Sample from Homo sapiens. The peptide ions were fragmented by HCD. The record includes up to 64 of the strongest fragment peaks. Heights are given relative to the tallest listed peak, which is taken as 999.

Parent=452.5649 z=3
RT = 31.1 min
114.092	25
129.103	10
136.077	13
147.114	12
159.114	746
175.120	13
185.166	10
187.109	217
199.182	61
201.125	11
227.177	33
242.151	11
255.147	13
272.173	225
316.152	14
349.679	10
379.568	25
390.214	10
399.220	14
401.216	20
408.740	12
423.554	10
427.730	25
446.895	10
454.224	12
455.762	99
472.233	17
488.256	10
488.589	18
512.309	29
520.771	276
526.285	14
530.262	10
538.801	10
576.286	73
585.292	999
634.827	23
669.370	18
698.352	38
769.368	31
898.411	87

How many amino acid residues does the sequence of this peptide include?
It has 11 residues.

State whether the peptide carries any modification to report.
No modifications to list.

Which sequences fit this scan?
1. SVEWRPAEEPR (99%)

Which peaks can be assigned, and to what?
a2 (159.114), y1 (175.120), b2 (187.109), y2-NH3 (255.147), y2 (272.173), b3 (316.152), y6^2 (349.679), y3 (401.216), y10^3 (423.554), y7^2 (427.730), EWR-H2O internal (454.224), EWR internal (472.233), y8^2 (520.771), y4 (530.262), y9-H2O^2 (576.286), y9^2 (585.292), y10^2 (634.827), y6 (698.352)